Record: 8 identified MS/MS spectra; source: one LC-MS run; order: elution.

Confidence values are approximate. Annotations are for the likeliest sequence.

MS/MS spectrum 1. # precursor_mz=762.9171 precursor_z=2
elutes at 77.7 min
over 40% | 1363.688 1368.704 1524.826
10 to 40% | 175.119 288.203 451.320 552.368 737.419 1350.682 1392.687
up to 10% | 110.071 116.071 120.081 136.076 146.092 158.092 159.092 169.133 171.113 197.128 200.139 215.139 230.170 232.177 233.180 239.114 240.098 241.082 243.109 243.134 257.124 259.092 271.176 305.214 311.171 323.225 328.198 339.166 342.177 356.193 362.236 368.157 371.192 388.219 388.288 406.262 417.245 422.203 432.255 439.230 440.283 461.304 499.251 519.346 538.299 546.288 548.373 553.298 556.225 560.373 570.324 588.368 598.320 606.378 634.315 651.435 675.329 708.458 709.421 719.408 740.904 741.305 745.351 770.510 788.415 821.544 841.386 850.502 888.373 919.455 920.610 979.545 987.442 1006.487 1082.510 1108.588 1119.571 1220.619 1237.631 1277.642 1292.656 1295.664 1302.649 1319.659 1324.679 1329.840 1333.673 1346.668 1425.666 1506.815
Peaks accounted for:
y1 +R: 175.119
y2 +I: 288.203
y3 +E: 417.245
y4 +E: 546.288
y5 +E: 675.329
y6 +I: 788.415
y7 +M: 919.455
y8 +S: 1006.487
y9 +L: 1119.571
b1 +[TMTpro]-T: 406.262
b2 +L: 519.346
b3 +S: 606.378
b4 +M: 737.419
b5 +I: 850.502
b6 +E: 979.545
b7 +E: 1108.588
b8 +E: 1237.631
y1-NH3: 158.092
y2-NH3: 271.176
b3-H2O: 588.368
b4-H2O: 719.408
a4: 709.421
precursor: 1524.826
intact tag: 305.214
Sequence: [TMTpro]-TLSMIEEEIR (prob. 0.99)

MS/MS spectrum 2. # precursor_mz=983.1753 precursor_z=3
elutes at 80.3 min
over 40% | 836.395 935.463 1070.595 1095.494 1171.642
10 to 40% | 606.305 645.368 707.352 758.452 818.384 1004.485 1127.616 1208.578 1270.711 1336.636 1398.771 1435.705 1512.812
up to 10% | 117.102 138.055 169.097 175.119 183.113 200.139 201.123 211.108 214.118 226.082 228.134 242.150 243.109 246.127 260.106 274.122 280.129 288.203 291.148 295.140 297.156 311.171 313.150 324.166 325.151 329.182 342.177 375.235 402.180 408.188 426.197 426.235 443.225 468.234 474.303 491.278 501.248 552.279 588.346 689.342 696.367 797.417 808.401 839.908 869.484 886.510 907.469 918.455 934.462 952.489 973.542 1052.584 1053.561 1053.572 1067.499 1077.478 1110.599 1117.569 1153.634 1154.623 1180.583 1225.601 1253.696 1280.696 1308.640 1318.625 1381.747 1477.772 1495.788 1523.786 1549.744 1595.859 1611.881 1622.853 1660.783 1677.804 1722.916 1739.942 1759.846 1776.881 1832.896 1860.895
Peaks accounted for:
y1 +R: 175.119
y2 +L: 288.203
y3 +S: 375.235
y4 +V: 474.303
y5 +N: 588.346
y6 +G: 645.368
y7 +L: 758.452
y8 +Q: 886.510
y9 +S: 973.542
y10 +P: 1070.595
y11 +T: 1171.642
y12 +V: 1270.711
y13 +Q: 1398.771
y14 +N: 1512.812
y15 +V: 1611.881
y16 +Q: 1739.942
b2 +[TMTpro]-GE: 491.278
b3 +D: 606.305
b4 +T: 707.352
b5 +E: 836.395
b6 +V: 935.463
b7 +C[Carbamidomethyl]: 1095.494
b8 +L: 1208.578
b9 +Q: 1336.636
b10 +V: 1435.705
b11 +N: 1549.744
b12 +Q: 1677.804
b13 +V: 1776.881
y8-NH3: 869.484
y10-H2O: 1052.584
y10-NH3: 1053.572
y11-H2O: 1153.634
y11-NH3: 1154.623
y13-NH3: 1381.747
y14-NH3: 1495.788
y16-NH3: 1722.916
b4-H2O: 689.342
b5-H2O: 818.384
b7-H2O: 1077.478
b9-H2O: 1318.625
b12-NH3: 1660.783
b13-NH3: 1759.846
b14-NH3: 1860.895
a5: 808.401
a6: 907.469
a7: 1067.499
a8: 1180.583
a9: 1308.640
internal VT-H2O: 183.113
internal QV-CO: 200.139
internal VT: 201.123
internal VN: 214.118
internal QV: 228.134
internal LQ: 242.150
internal NQ: 243.109
internal C[Carbamidomethyl]L-CO: 246.127
internal VC[Carbamidomethyl]: 260.106
internal C[Carbamidomethyl]L: 274.122
internal PSQ-H2O: 295.140
internal QVT-H2O: 311.171
internal PSQ: 313.150
internal QVT: 329.182
internal QVN: 342.177
internal C[Carbamidomethyl]LQ: 402.180
internal QVTP: 426.235
internal NQVT: 443.225
internal VC[Carbamidomethyl]LQ: 501.248
Sequence: [TMTpro]-GEDTEVC[Carbamidomethyl]LQVNQVTPSQLGNVSLR (prob. 0.99)

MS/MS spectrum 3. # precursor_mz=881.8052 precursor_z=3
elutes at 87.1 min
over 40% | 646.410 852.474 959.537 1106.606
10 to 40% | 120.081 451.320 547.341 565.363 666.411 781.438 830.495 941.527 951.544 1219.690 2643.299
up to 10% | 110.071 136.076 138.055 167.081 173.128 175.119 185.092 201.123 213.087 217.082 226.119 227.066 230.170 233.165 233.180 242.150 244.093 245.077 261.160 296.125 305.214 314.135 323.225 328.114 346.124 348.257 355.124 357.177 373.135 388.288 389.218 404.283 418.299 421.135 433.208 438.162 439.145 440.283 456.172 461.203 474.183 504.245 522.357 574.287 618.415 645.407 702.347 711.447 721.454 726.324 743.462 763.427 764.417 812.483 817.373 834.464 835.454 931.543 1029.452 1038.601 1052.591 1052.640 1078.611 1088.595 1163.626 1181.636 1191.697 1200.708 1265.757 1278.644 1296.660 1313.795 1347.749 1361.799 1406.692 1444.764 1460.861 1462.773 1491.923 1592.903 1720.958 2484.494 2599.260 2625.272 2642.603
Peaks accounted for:
y1 +K[TMTpro]: 451.320
y2 +N: 565.363
y3 +T: 666.411
y4 +D: 781.438
y5 +A: 852.474
y6 +V: 951.544
y7 +T: 1052.591
y8 +E: 1181.636
y9 +D: 1296.660
b1 +[TMTpro]-L: 418.299
b2 +E: 547.341
b3 +V: 646.410
b4 +P: 743.462
b5 +S: 830.495
b6 +E: 959.537
b7 +F: 1106.606
b8 +L: 1219.690
b9 +Q: 1347.749
b10 +D: 1462.773
y4-H2O: 763.427
y4-NH3: 764.417
y5-H2O: 834.464
y5-NH3: 835.454
y8-H2O: 1163.626
y9-H2O: 1278.644
b5-H2O: 812.483
b6-H2O: 941.527
b7-H2O: 1088.595
b10-H2O: 1444.764
a3: 618.415
a6: 931.543
a7: 1078.611
a8: 1191.697
internal PS-H2O: 167.081
internal TV-CO: 173.128
internal PS: 185.092
internal TV: 201.123
internal SE: 217.082
internal DE-H2O: 227.066
internal FL-CO: 233.165
internal LQ: 242.150
internal QD: 244.093
internal DE: 245.077
internal FL: 261.160
internal PSE-H2O: 296.125
internal PSE: 314.135
internal DET-H2O: 328.114
internal DET: 346.124
internal QDE-H2O: 355.124
internal LQD: 357.177
internal QDE: 373.135
internal FLQ: 389.218
internal PSEF: 461.203
internal QDET: 474.183
internal FLQD: 504.245
internal PSEFL: 574.287
internal PSEFLQ: 702.347
immonium F: 120.081
intact tag: 305.214
Sequence: [TMTpro]-LEVPSEFLQDETVADTNK[TMTpro] (prob. 0.99)

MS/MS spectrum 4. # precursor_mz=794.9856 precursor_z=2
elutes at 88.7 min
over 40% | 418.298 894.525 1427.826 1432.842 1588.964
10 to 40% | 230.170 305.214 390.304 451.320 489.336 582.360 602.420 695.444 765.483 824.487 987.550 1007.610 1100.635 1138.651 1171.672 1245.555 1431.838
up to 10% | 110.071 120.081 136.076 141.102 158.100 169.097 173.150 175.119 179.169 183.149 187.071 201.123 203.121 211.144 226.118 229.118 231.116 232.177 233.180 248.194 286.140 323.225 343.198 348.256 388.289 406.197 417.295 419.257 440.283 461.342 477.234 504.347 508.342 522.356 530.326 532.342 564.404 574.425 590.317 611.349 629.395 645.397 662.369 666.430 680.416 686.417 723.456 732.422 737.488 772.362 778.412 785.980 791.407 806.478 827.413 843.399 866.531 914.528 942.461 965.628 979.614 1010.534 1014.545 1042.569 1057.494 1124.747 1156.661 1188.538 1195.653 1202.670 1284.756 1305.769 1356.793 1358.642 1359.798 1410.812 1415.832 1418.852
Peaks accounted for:
y1 +K[TMTpro]: 451.320
y2 +M: 582.360
y3 +L: 695.444
y4 +E: 824.487
y5 +Y: 987.550
y6 +L: 1100.635
y7 +A: 1171.672
b1 +[TMTpro]-I: 418.298
b2 +A: 489.336
b3 +L: 602.420
b4 +Y: 765.483
b5 +E: 894.525
b6 +L: 1007.610
b7 +M: 1138.651
y4-H2O: 806.478
a1: 390.304
a2: 461.342
a3: 574.425
a4: 737.488
a5: 866.531
a6: 979.614
precursor-H2O^2: 785.980
precursor: 1588.964
internal LYE: 406.197
internal ALYE: 477.234
immonium Y: 136.076
intact tag: 305.214
Sequence: [TMTpro]-IALYELMK[TMTpro] (prob. 0.99)

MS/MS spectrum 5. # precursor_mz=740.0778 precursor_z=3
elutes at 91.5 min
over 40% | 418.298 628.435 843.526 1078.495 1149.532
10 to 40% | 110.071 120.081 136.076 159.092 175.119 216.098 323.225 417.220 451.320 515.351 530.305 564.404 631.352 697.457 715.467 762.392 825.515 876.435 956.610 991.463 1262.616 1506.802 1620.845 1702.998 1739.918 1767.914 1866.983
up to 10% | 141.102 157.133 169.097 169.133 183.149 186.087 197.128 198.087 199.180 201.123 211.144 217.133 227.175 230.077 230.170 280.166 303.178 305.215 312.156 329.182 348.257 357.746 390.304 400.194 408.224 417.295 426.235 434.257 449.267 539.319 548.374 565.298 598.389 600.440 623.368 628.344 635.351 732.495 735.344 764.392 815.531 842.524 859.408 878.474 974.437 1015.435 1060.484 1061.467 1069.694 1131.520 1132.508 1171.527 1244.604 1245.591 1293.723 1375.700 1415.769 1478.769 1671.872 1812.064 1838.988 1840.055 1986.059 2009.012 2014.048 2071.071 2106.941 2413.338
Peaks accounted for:
y1 +R: 175.119
y2 +Q: 303.178
y3 +N: 417.220
y4 +I: 530.305
y5 +T: 631.352
y6 +M: 762.392
y7 +N: 876.435
y8 +D: 991.463
y9 +S: 1078.495
y10 +A: 1149.532
y11 +L: 1262.616
y12 +L: 1375.700
b1 +[TMTpro]-I: 418.298
b2 +P: 515.351
b3 +L: 628.435
b4 +S: 715.467
b5 +Q: 843.526
b6 +L: 956.610
b7 +L: 1069.694
y3-NH3: 400.194
y7-NH3: 859.408
y8-NH3: 974.437
y9-H2O: 1060.484
y9-NH3: 1061.467
y10-H2O: 1131.520
y10-NH3: 1132.508
y11-H2O: 1244.604
y11-NH3: 1245.591
b4-H2O: 697.457
b5-H2O: 825.515
a1: 390.304
a3: 600.440
a5: 815.531
internal PL-CO: 183.149
internal SQ-H2O: 198.087
internal LL-CO: 199.180
internal LS: 201.123
internal PL: 211.144
internal SQ: 216.098
internal LL: 227.175
internal DN: 230.077
internal LSQ: 329.182
internal PLSQ: 426.235
internal PLSQL: 539.319
intact tag: 305.215
Sequence: [TMTpro]-IPLSQLLASDNMTINQR (prob. 0.99)

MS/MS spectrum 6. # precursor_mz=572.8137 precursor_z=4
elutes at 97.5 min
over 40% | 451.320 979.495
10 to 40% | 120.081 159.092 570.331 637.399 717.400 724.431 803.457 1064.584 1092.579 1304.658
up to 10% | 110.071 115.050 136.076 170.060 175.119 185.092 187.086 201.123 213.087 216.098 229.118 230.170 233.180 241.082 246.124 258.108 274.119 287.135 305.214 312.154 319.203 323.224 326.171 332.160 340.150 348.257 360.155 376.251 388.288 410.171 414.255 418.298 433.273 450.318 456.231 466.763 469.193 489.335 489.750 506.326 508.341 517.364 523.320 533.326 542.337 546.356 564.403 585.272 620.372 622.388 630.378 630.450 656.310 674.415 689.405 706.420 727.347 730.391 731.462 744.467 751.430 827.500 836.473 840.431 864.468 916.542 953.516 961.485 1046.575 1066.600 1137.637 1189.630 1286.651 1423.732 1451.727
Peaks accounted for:
y1 +K[TMTpro]: 451.320
y2 +W: 637.399
y2^2: 319.203
y3 +S: 724.431
b1 +[TMTpro]-A: 376.251
b2 +G: 433.273
b3 +H: 570.331
b4 +F: 717.400
b5 +F: 864.468
b6 +D: 979.495
b7 +L: 1092.579
b8 +P: 1189.630
b9 +D: 1304.658
b10 +F: 1451.727
y2-NH3: 620.372
y3-H2O: 706.420
b6-H2O: 961.485
b9-H2O: 1286.651
a1: 348.257
a3: 542.337
a4: 689.405
a5: 836.473
a7: 1064.584
a10: 1423.732
internal PD-CO: 185.092
internal LS: 201.123
internal PD: 213.087
internal DL: 229.118
internal SW-CO: 246.124
internal SW: 274.119
internal DLP: 326.171
internal PDF: 360.155
internal FFD: 410.171
immonium H: 110.071
immonium F: 120.081
immonium W: 159.092
intact tag: 305.214
Sequence: [TMTpro]-AGHFFDLPDFLSWK[TMTpro] (prob. 0.99)

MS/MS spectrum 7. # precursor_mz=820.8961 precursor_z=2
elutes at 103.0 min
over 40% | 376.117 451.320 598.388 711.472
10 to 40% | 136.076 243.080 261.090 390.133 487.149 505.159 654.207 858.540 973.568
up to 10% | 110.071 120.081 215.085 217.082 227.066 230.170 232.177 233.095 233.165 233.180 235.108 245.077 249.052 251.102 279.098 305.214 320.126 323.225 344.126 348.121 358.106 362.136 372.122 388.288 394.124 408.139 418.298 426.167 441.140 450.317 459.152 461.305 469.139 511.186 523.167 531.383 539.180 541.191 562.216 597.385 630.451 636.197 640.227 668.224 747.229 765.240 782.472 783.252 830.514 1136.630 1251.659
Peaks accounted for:
y1 +K[TMTpro]: 451.320
y2 +F: 598.388
y3 +L: 711.472
y4 +F: 858.540
y5 +D: 973.568
y6 +Y: 1136.630
y7 +D: 1251.659
b2 +[Acetyl]-SM: 261.090
b3 +E: 390.133
b4 +D: 505.159
b5 +Y: 668.224
b6 +D: 783.252
b2-H2O: 243.080
b3-H2O: 372.122
b4-H2O: 487.149
b6-H2O: 765.240
a2: 233.095
a3: 362.136
a5: 640.227
internal ED-CO: 217.082
internal ED-H2O: 227.066
internal ED: 245.077
internal DY-CO: 251.102
internal DY: 279.098
internal MED-H2O: 358.106
internal MED: 376.117
internal DYD: 394.124
internal EDY: 408.139
internal YDF: 426.167
internal EDYD: 523.167
internal MEDY: 539.180
internal DYDF: 541.191
immonium F: 120.081
immonium Y: 136.076
intact tag: 305.214
Sequence: [Acetyl]-SMEDYDFLFK[TMTpro] (prob. 0.99)

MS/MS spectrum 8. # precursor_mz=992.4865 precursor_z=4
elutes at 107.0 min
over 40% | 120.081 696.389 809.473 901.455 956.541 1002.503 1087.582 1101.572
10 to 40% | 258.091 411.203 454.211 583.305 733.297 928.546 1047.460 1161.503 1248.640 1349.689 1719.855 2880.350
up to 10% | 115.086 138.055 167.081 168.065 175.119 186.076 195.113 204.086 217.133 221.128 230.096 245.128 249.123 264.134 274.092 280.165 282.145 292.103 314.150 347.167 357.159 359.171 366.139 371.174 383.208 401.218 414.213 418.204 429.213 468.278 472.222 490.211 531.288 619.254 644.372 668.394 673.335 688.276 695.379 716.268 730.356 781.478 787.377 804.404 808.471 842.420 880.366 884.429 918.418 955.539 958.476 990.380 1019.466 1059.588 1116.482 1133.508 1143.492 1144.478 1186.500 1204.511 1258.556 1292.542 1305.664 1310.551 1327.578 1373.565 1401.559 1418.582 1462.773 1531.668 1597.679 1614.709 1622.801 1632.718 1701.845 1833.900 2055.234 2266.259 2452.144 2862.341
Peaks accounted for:
y1 +R: 175.119
y3 +GD: 347.167
y4 +A: 418.204
y5 +L: 531.288
y6 +L: 644.372
y7 +C[Carbamidomethyl]: 804.404
y8 +P: 901.455
y9 +T: 1002.503
y10 +V: 1101.572
y11 +F: 1248.640
y12 +T: 1349.689
y13 +L: 1462.773
y14 +C[Carbamidomethyl]: 1622.801
y15 +P: 1719.855
y16 +N: 1833.900
y22: 2452.144
y26: 2880.350
b1 +[TMTpro]-Y: 468.278
b2 +D: 583.305
b3 +L: 696.389
b4 +L: 809.473
b5 +F: 956.541
b6 +M: 1087.582
y7-NH3: 787.377
y8-NH3: 884.429
y15-H2O: 1701.845
y26-H2O: 2862.341
a3: 668.394
a4: 781.478
a5: 928.546
a6: 1059.588
internal PP: 195.113
internal FP-CO: 217.133
internal TF-CO: 221.128
internal PC[Carbamidomethyl]-CO: 230.096
internal FP: 245.128
internal TF: 249.123
internal PC[Carbamidomethyl]: 258.091
internal PPS-H2O: 264.134
internal PPS: 282.145
internal PFGG: 359.171
internal PC[Carbamidomethyl]L: 371.174
internal PPSF: 429.213
internal PC[Carbamidomethyl]LT: 472.222
internal PFGGM: 490.211
internal PFGGME: 619.254
internal PPSFPF: 673.335
immonium F: 120.081
Sequence: [TMTpro]-YDLLFMPPSFPFGGMENPC[Carbamidomethyl]LTFVTPC[Carbamidomethyl]LLAGDR (prob. 0.99)

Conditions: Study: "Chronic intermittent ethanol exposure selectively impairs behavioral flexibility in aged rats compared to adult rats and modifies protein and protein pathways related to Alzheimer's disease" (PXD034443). The sample was prepared from Rattus norvegicus. Hippocampus homogenized in 8 M urea/HEPES by sonication, reduced with TCEP, alkylated with iodoacetamide, trypsin digested; TMTpro labelled, fractionated, phosphopeptides enriched for phospho runs; analysed on Q Exactive HF. Sample conditions: material: hippocampus; time: young adult (8 weeks old at start); tmt mix: ethanol gavage and water gavage rats; fraction: 18. Digested with trypsin. The peptides were measured on Q Exactive HF.